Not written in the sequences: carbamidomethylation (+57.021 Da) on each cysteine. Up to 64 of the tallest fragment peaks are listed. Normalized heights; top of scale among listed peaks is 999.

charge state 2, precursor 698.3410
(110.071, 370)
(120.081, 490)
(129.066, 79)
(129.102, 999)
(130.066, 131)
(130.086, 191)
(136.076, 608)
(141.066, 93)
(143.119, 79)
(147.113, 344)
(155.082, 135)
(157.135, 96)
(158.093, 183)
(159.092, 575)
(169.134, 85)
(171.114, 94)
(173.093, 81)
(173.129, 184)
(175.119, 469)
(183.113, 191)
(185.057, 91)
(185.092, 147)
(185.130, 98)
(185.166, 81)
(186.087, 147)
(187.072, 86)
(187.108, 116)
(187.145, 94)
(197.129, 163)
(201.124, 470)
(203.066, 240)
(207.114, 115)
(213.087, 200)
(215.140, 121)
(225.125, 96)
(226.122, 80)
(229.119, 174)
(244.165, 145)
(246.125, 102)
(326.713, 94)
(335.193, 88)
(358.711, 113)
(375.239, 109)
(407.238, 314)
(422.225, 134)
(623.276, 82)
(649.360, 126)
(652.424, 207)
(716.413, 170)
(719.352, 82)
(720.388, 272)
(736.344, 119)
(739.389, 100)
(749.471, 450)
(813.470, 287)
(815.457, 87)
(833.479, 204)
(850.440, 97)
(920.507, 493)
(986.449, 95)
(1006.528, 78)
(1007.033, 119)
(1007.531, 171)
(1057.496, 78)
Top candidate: SDSWSLANLSSTK
Probability correct: 99%
Elemental formula: C59H94N16O23
Intensity explained: 30%
Cleavages seen: 7 of 12
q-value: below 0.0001
Protein's organism: Homo sapiens
Residues whose order the peaks leave open: S1-D2, S3-W4, A7-L9, S11-T12
Fragment ions: {"129.102": "y1-18", "159.092": "Imm-W", "920.507": "y9", "147.113": "y1", "720.388": "y7", "203.066": "b2", "833.479": "y8", "130.086": "y1-17", "422.225": "y4", "185.057": "b2-18", "335.193": "y3", "815.457": "y8-18"}

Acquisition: The sample originates from Homo sapiens. Experimental condition: material: integrin adhesion complexes from keratinocytes; time: 72 h culture; extract: DTBP-crosslinked integrin adhesion complex isolation, in-gel trypsin digestion. Cleavage enzyme: trypsin. What were the spectra measured on? Q Exactive HF.